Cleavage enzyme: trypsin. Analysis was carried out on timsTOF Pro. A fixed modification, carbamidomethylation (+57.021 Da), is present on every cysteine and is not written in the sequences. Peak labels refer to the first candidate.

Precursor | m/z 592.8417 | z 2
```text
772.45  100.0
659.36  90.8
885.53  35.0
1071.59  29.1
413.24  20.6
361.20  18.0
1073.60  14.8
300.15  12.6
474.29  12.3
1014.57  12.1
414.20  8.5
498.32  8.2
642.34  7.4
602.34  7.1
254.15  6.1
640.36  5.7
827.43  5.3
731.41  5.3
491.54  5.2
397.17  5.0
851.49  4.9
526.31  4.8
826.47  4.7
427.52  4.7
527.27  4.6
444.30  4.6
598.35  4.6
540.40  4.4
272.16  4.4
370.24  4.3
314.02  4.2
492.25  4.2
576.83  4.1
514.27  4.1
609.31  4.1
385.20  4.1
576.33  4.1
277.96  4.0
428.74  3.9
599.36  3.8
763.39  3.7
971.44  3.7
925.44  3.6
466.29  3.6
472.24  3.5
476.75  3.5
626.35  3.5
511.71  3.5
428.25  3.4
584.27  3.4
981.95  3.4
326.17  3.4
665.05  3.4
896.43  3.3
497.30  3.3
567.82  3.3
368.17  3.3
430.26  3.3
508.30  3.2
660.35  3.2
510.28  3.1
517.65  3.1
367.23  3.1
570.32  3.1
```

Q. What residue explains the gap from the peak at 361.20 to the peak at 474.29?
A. The gap amounts to 113.09; the matching residue is leucine or isoleucine (L/I) at residue mass 113.08.

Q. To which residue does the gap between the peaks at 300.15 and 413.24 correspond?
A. gap=113.09; residue=leucine or isoleucine (L/I); residue mass=113.08

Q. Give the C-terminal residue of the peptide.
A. That is lysine (K).

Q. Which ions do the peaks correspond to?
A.
* 361.20 = y3 +DVK
* 474.29 = y4 +L
* 602.34 = y5 +Q
* 659.36 = y6 +G
* 772.45 = y7 +L
* 885.53 = y8 +I
* 1014.57 = y9 +E
* 1071.59 = y10 +G
* 300.15 = b3 +IGE
* 413.24 = b4 +I
* 642.34 = y6-NH3
* 508.30 = b5-H2O
* 272.16 = a3
* 414.20 = int GQLD

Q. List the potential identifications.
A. IGEILGQLDVK 99%

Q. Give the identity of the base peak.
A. m/z: 772.45 | Ion: y7 | Description: the last 7 residues (LGQLDVK), charge 1+

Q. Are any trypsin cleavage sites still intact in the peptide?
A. Zero.